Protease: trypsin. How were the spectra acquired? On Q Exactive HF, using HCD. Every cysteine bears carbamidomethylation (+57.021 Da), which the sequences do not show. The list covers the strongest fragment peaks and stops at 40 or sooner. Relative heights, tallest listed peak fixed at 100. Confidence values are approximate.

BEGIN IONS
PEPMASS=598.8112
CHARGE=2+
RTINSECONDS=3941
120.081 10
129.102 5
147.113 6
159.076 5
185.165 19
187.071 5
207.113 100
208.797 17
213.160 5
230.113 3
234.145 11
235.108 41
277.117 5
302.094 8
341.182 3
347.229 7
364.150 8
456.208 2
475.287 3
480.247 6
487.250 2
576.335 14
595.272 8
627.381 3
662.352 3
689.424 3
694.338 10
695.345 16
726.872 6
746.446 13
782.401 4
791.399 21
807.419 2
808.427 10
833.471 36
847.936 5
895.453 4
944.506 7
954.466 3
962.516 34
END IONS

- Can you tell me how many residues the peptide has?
  The peptide is 11 residues long.

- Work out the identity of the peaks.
  y1+ (147.113), y2+ (234.145), y3+ (347.229), y4+ (475.287), y5+ (576.335), y6+ (689.424), y7+ (746.446), y8+ (833.471), y9+ (962.516), b2+ (235.108), b3+ (364.150), y1-H2O+ (129.102), y9-H2O+ (944.506), a2+ (207.113), int TQ (230.113), int FE (277.117), F immonium (120.081)

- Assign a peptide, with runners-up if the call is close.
  SFESGLTQISK
Match confidence: 99%
Likely also present: ADNSLVDFGEK, charge 2, m/z 597.79; its peaks: b2+ (187.071), y4+ (480.247), y5+ (595.272), y6+ (694.338), y7+ (807.419)